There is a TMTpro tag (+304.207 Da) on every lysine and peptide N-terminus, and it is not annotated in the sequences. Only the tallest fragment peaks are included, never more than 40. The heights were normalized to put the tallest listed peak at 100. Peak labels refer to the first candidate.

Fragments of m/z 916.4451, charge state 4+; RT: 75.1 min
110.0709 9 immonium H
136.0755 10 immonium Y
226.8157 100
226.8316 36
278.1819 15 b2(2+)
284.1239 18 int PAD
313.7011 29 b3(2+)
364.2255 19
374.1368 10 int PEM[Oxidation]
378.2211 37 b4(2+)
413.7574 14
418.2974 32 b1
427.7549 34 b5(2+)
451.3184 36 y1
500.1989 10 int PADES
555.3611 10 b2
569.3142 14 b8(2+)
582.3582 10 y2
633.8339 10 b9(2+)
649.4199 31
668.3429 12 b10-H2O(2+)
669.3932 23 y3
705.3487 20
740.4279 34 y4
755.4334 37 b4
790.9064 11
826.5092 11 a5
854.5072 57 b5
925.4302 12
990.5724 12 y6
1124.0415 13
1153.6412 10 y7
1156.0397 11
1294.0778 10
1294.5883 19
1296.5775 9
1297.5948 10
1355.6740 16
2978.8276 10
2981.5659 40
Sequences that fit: {"IHAEVPADESPEM[Oxidation]TEGYEGFYHLASMK": "almost certain, 99%"}
Monoisotopic mass: 3661.7566 Da | Precursor error: -1.4 ppm | Explained intensity: 56% | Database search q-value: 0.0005

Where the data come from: Proteins were subjected to digestion with trypsin. Measured on Orbitrap Fusion Lumos.